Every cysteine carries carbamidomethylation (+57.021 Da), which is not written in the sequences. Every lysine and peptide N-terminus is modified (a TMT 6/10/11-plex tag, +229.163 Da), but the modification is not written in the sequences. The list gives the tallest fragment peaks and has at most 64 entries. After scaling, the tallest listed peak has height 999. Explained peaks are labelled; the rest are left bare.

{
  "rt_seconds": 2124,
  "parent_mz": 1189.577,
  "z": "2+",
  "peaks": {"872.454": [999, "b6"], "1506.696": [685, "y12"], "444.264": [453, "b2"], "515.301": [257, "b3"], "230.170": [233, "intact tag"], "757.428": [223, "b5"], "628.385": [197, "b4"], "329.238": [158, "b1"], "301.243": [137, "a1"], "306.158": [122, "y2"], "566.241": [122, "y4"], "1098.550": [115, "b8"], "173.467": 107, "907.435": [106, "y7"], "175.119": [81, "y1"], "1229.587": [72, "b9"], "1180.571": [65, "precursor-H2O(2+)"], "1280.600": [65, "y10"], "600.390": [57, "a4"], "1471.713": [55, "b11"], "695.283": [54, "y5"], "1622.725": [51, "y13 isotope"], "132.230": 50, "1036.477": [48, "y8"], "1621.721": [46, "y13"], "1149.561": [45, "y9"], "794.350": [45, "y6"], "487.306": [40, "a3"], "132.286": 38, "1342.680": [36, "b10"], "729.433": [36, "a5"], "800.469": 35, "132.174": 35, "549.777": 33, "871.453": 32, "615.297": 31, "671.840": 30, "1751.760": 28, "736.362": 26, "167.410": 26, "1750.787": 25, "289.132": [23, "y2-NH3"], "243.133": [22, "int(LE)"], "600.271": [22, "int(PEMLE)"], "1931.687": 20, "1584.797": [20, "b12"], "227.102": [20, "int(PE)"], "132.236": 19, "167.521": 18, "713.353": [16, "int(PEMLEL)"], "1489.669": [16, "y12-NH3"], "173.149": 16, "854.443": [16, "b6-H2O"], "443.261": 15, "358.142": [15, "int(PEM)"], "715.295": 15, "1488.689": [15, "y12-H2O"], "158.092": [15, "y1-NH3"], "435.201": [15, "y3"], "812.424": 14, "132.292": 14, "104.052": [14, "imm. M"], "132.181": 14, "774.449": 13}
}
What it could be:
#1 VDALEDPEMLELVEMEMR [near certain]
Elemental formula: C98[13C]4H169N22[15N]O35S3
Calculated mass: 2377.1418 Da
Matched intensity: 88%
Cleavages seen: 16 of 17
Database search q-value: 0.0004
Source protein: Elongation factor Tu (CTHT_0065730, G0SGB5)
Location: 180-197
Species: Chaetomium thermophilum
Neutral mass: 2377.139 Da
Residues the ladder does not order: P7-E8

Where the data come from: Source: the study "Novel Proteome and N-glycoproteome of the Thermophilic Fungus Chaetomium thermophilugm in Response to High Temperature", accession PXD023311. organism=Thermochaetoides thermophila. Recorded for this sample: strain: CGMCC 3.17990; material: mycelium; medium: CCM medium; time: 3 days growth; temperature: 30, 50 and 55 °C mixed in one TMT set; fraction: 2. Digest: trypsin. Precursors were fragmented using HCD; instrument: Q Exactive Plus.